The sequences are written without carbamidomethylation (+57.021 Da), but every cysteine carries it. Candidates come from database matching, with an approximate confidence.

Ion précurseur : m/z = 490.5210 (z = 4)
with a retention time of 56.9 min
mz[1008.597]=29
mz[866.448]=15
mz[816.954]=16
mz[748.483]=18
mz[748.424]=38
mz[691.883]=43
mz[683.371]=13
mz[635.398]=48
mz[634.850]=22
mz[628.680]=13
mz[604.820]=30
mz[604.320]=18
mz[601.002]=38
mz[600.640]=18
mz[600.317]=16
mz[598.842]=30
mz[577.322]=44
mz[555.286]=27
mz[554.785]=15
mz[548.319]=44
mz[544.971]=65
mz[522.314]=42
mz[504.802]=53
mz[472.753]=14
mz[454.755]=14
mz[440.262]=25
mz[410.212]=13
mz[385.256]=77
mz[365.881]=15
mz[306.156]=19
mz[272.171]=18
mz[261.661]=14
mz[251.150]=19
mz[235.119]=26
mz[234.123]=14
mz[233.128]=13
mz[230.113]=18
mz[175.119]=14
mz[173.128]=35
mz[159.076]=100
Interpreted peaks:
mz,ion
159.076,b2
175.119,y1
230.113,b3
235.119,int PH
251.150,int HL
261.661,y4^2
306.156,int APH
365.881,y9^3
385.256,y3
504.802,y8^2
522.314,y4
544.971,y13^3
548.319,y9^2
577.322,y14^3
598.842,y10^2
601.002,y15^3
635.398,y5
683.371,y11-17^2
691.883,y11^2
748.424,y12^2
748.483,y6
816.954,y13^2
1008.597,y8
Interpretation: SAAPHLWTSPYLLHPLR (very strong, 99%)
Modified residues: none
Calculated mass: 1958.0527 Da
Taxon: Toxoplasma gondii
Stretches of unproven order: S1-A2, P10-Y11, P15-L16

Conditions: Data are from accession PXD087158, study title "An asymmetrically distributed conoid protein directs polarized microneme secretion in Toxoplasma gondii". Organism: Toxoplasma gondii ME49. Biotinylated proteins enriched on streptavidin magnetic beads, separated by SDS-PAGE, in-gel reduced, alkylated and trypsin-digested; peptides analysed by LC-MS/MS on Orbitrap Astral and Orbitrap Eclipse. Experimental condition: extract: streptavidin enrichment of biotinylated proteins, in-gel tryptic digest. For digestion, trypsin was used.